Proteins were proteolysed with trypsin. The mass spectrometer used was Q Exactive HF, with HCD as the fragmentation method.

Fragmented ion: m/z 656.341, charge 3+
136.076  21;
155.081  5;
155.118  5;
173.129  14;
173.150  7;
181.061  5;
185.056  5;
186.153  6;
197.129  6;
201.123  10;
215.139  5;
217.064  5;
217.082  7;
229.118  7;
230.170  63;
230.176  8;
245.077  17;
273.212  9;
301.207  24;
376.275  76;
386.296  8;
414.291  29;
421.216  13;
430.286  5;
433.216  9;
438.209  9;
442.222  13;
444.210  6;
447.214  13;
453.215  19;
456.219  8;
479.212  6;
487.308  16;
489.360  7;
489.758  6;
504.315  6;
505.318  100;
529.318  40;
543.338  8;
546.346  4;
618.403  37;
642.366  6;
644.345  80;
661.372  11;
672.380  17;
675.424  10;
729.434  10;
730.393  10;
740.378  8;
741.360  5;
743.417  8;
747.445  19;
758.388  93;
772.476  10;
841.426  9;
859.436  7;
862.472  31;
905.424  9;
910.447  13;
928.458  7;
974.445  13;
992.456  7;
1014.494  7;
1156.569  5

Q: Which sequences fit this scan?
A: [+229.1629]-AIDDNM[+15.9949]SLDEIEK[+229.1629]
Match confidence: 0.99
Other contenders: none in contention

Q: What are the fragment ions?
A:
376.275 → y1
505.318 → y2
618.403 → y3
747.445 → y4
862.472 → y5
301.207 → b1
414.291 → b2
529.318 → b3
644.345 → b4
758.388 → b5
905.424 → b6
992.456 → b7
487.308 → y2-H2O
729.434 → y4-H2O
740.378 → b5-H2O
741.360 → b5-NH3
841.426 → b6-CH4SO
928.458 → b7-CH4SO
974.445 → b7-H2O
1156.569 → b9-CH4SO
273.212 → a1
386.296 → a2
730.393 → a5
173.129 → int. SL-CO
201.123 → int. SL
217.082 → int. DE-CO
229.118 → int. ID
245.077 → int. DE
230.170 → intact tag

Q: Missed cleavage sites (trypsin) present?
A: Zero missed sites.

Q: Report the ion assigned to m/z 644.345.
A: At m/z 644.345: b4, corresponding to the first 4 residues (AIDD), charge 1+.

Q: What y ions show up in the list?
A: y1, y2, y3, y4 and y5.